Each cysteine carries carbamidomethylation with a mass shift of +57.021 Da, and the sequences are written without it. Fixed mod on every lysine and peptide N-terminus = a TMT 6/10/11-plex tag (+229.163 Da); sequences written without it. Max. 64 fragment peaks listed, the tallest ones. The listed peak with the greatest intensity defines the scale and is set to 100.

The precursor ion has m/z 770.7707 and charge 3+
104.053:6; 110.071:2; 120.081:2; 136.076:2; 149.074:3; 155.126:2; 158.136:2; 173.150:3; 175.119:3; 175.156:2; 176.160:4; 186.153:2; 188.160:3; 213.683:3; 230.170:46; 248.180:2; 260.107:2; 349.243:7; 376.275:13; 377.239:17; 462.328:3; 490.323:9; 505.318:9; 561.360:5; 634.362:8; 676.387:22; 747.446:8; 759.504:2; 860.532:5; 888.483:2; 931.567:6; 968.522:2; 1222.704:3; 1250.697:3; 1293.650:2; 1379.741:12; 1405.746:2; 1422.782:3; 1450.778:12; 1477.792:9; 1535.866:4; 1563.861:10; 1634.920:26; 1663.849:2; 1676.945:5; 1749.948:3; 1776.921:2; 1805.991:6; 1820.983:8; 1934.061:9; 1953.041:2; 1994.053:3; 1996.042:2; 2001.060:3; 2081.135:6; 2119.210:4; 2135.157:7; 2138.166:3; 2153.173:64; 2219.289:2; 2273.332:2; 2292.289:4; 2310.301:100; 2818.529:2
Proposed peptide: FIADGCKEALLEEK
Certainty: 99%
Molecular formula: C95[13C]12H175N20[15N]3O30S
Bonds covered: 11 of 13
From protein: BAR/IMD domain-containing adapter protein 2-like 1 (BAIAP2L1, Q9UHR4)
Residues: 177-190
Protein's organism: Homo sapiens
Measured neutral mass: 2309.290 Da
Annotated peaks: 120.08 -> immonium F, 230.17 -> tag ion, 349.24 -> a1, 376.28 -> y1, 377.24 -> b1, 462.33 -> a2, 490.32 -> b2, 505.32 -> y2, 561.36 -> b3, 634.36 -> y3, 676.39 -> b4, 747.45 -> y4, 860.53 -> y5, 931.57 -> y6, 1222.70 -> a7, 1250.70 -> b7, 1379.74 -> b8, 1422.78 -> a9, 1450.78 -> b9, 1535.87 -> a10, 1563.86 -> b10, 1634.92 -> y10, 1676.95 -> b11, 1749.95 -> y11, 1805.99 -> b12, 1820.98 -> y12, 1934.06 -> y13, 2310.30 -> parent

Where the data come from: Organism(s): Homo sapiens. Sample details: material: esophageal biopsy; multiplexed: Barrett's esophagus, paired adjacent normal and non-Barrett's control biopsies. Protein cleavage by trypsin. Analysis was carried out on Q Exactive HF-X. Charge deconvolution was applied to those fragments whose charge was readable.